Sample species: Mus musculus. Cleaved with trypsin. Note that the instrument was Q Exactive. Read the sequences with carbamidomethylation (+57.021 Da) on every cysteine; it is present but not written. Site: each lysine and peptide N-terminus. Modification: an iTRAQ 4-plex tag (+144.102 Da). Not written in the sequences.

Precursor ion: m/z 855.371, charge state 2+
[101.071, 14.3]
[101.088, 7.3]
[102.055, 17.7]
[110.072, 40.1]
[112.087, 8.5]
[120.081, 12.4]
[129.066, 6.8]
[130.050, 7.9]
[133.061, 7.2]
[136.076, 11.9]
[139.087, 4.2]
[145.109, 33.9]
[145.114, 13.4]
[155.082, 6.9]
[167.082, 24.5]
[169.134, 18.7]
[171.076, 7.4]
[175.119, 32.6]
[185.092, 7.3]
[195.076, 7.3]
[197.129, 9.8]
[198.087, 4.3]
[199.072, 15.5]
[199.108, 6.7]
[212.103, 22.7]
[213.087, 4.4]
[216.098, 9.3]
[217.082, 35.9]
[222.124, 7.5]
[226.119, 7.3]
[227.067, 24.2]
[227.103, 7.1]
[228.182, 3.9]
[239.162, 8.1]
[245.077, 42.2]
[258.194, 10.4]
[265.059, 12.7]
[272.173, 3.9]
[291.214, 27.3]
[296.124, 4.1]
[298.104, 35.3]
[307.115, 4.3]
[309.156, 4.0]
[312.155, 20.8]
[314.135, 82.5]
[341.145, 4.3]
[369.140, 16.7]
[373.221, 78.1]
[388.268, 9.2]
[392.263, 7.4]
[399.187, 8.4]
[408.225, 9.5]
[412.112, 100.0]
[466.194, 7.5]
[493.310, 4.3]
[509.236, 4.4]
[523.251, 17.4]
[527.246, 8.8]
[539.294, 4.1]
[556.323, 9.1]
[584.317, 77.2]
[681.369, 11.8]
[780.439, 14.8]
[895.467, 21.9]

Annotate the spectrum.
- Imm-Q, 101.071
- Imm-E, 102.055
- y1-H2O, 130.050
- cleaved tag, 145.109
- y2-H3PO4, 217.082
- b1, 258.194
- internal-PNP, 309.156
- internal-PVD, 312.155
- y3-H3PO4, 314.135
- b2, 373.221
- internal-PVDS, 399.187
- internal-PNPV, 408.225
- y3, 412.112
- internal-PNPVD, 523.251
- internal-PVDSQ, 527.246
- a4, 556.323
- b4, 584.317
- b5, 681.369
- b6, 780.439
- b7, 895.467

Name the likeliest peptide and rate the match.
IDPNPVDSQSTPS[+79.9663]E (prob. 0.98)

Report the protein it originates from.
TIP41-like protein (Tiprl, Q8BH58), residues 258 to 271.

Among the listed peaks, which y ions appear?
y3.